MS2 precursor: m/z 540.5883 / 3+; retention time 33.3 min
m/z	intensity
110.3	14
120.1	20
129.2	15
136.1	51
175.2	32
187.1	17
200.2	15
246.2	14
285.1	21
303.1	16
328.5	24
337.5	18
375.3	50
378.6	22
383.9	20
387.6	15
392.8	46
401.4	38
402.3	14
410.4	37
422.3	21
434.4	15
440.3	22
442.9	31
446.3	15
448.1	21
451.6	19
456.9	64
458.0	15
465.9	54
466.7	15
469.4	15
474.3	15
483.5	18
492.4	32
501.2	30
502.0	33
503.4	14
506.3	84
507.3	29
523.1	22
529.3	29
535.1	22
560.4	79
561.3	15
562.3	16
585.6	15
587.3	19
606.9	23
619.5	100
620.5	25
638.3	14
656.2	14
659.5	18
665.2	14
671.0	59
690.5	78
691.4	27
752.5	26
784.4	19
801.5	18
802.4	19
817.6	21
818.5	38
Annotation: y1 at 175.2, y3 at 375.3, y4 at 506.3, y5 at 619.5, y6 at 690.5, y7 at 818.5, b2 at 303.1, b3 at 440.3, b4 at 587.3, b6 at 802.4, b7^2 at 465.9, b8^2 at 501.2, y7-NH3 at 801.5, b3-H2O at 422.3, b6-H2O at 784.4, b7-H2O^2 at 456.9, b8-H2O^2 at 492.4, imm H at 110.3, imm F at 120.1, y4 13C at 507.3, y5 13C at 620.5, y6 13C at 691.4
Best candidate: [+27.9949]-HHHFSQQALMAER
Chance of being right: 0.55
Also possible: another sequence or form, 0.45
Measured neutral mass: 1618.743 Da

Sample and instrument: Cleavage enzyme: trypsin. Instrument used: Orbitrap Fusion. Fragmentation used: HCD. Fragment masses are of low resolution, good to about 0.5 m/z.